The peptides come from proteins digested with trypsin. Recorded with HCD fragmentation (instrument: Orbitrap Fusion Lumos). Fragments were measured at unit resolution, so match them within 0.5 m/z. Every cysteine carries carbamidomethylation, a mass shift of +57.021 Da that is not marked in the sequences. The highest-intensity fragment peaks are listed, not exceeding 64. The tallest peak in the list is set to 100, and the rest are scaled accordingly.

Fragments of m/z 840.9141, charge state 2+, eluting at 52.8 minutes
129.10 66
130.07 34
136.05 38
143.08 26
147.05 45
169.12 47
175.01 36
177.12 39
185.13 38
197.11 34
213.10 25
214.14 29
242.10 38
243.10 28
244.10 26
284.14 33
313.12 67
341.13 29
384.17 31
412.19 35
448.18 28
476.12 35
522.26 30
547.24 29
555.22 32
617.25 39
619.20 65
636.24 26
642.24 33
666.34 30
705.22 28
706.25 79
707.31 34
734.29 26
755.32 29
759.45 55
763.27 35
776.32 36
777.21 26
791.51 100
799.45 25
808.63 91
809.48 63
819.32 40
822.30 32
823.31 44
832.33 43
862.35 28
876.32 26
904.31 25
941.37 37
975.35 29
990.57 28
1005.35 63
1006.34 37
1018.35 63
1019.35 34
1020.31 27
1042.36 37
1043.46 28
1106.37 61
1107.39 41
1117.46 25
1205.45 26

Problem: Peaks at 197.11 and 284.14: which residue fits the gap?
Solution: The gap equals 87.03 and corresponds to serine (S), which has a residue mass of 87.03.

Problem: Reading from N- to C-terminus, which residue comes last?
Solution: Lysine [K].

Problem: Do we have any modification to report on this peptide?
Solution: Yes, the following: oxidation on M14.

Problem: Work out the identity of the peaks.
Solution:
147.05	y1 +K
522.26	y4 +DM(+15.99)I
619.20	y5 +P
706.25	y6 +S
819.32	y7 +I
1005.35	y9 +GE
1106.37	y10 +T
791.51	y15^2
197.11	b2 +VP
284.14	b3 +S
341.13	b4 +G
412.19	b5 +A
862.35	b9
975.35	b10 +I
129.10	y1-H2O
242.10	y2-H2O
169.12	a2
313.12	a4
384.17	a5
547.24	a6
705.22	a8
136.05	imm(Y)
707.31	y6 13C
1006.34	y9 13C
1107.39	y10 13C

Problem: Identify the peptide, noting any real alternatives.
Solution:
1) VPSGAYTGEISPDM(+15.99)IK (confidence 0.99)

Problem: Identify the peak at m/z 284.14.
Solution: The ion observed at m/z 284.14 is b3. It represents the first 3 residues (VPS), charge 1+.

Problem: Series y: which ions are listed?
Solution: y1, y4, y5, y6, y7, y9, y10 and y15.

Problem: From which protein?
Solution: Triosephosphate isomerase (A0A913Y7B0), residues 68 to 83.

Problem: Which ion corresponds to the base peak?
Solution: m/z 791.51 corresponds to y15^2, i.e. the last 15 residues (PSGAYTGEISPDMIK), charge 2+.